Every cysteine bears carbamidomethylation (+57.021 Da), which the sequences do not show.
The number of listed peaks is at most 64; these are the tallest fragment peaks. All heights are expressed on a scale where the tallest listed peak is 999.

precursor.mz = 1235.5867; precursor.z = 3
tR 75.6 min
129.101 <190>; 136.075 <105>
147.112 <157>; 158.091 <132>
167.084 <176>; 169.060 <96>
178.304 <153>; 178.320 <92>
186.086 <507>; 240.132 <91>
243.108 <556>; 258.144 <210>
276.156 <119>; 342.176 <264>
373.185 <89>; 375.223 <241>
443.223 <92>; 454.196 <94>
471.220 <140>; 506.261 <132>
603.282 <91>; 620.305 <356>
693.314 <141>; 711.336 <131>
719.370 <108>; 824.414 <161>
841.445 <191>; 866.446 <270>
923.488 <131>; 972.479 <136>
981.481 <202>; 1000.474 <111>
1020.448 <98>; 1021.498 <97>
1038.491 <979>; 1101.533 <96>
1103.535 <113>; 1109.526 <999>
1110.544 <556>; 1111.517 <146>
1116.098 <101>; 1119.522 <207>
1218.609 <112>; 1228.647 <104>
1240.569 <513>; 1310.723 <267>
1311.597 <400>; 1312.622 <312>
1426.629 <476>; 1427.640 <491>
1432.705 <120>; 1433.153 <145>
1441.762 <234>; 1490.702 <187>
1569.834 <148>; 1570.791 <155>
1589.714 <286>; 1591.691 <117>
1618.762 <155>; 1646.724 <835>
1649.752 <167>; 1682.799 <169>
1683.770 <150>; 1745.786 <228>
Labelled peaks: y1-H2O (129.101) | imm Y (136.075) | y1 (147.112) | a2 (158.091) | b2-NH3 (169.060) | b2 (186.086) | b3 (243.108) | y2-H2O (258.144) | y2 (276.156) | b4 (342.176) | y3 (375.223) | a5 (443.223) | b5-NH3 (454.196) | b5 (471.220) | y4 (506.261) | y5-NH3 (603.282) | y5 (620.305) | b8-NH3 (711.336) | y6 (719.370) | b9-NH3 (824.414) | b9 (841.445) | y7 (866.446) | b10-NH3 (923.488) | y8 (981.481) | b20-NH3^2 (1021.498) | y9 (1038.491) | y10 (1109.526) | y11 (1240.569) | b13 (1310.723) | y12 (1311.597) | y13 (1426.629) | y13 isotope (1427.640) | b14 (1441.762) | b15 (1569.834) | y14 (1589.714) | y15 (1646.724) | y16 (1745.786)
Putative peptide: NAGVEGSLIVEKIMQSSSEVGYDAMAGDFVNMVEK (0.99)
Mods: none | Monoisotopic mass: 3703.7420 Da | Mass error: -1.0 ppm | Explained intensity: 72% | Cleavages seen: 24 of 34 | Source protein: 60 kDa heat shock protein, mitochondrial (HSPD1, P10809) | Position in protein: 482-516 | Species: Homo sapiens | Precursor neutral mass: 3703.738 Da

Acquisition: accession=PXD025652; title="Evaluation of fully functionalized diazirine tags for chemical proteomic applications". The sample derives from Homo sapiens. The sample was digested using trypsin. Mass spectrometer: Orbitrap Fusion Lumos. Fragmentation method: HCD.